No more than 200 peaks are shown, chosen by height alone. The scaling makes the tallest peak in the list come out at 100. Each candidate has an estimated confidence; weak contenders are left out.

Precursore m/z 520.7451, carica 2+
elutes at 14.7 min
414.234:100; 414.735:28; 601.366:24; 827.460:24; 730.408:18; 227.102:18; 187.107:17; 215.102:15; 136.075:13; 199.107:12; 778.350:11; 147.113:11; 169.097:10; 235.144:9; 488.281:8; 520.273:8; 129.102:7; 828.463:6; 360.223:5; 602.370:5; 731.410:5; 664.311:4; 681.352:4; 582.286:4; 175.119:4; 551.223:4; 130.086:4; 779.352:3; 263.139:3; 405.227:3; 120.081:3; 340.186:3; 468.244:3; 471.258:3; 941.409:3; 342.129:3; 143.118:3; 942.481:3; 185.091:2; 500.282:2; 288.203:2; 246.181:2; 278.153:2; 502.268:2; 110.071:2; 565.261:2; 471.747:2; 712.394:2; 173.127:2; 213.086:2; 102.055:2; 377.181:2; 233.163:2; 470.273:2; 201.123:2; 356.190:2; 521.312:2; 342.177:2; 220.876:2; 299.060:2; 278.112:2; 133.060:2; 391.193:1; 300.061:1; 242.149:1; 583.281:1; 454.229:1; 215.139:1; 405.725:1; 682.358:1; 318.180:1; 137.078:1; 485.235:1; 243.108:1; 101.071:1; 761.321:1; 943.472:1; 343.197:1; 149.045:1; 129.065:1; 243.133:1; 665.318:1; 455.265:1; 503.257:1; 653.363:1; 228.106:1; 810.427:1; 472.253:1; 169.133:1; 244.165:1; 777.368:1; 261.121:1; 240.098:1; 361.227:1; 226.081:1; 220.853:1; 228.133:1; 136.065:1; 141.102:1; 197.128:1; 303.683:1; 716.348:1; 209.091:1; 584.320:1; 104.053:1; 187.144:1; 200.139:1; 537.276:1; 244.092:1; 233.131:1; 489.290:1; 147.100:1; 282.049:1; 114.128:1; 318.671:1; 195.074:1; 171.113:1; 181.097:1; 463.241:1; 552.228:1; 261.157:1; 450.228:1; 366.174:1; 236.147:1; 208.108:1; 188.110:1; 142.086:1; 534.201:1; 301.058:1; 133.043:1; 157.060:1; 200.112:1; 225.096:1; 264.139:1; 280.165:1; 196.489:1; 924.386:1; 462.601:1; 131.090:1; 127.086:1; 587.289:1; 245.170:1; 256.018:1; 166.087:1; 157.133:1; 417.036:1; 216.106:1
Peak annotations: y1 (175.119) | y3 (391.193) | y4 (551.223) | y5 (664.311) | y6 (778.350) | y7 (941.409) | b2 (263.139) | b3 (377.181) | y4-NH3 (534.201) | y6-NH3 (761.321) | y7-NH3 (924.386) | a2 (235.144) | Imm-E (102.055) | Imm-C(cam) (133.043) | Imm-Y (136.075) | Imm-Y isotope (137.078) | a2 isotope (236.147) | b2 isotope (264.139) | y4 isotope (552.228) | y5 isotope (665.318) | y6 isotope (779.352)
Interpretation: VYNLC(+57.02)SER [probable]
Formula: C43H69N13O15S
Error: -0.0 ppm
Intensity explained: 13%
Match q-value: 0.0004
Residues whose order the peaks leave open: S6-E7

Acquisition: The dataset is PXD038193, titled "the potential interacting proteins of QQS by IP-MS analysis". Organism(s): Arabidopsis thaliana. Conditions of this sample: material: anthers; time: flower stage 12-15; genotype: wild type; extract: anti-FLAG immunoprecipitation. Protein digestion was performed with trypsin. Acquired on LTQ with HCD.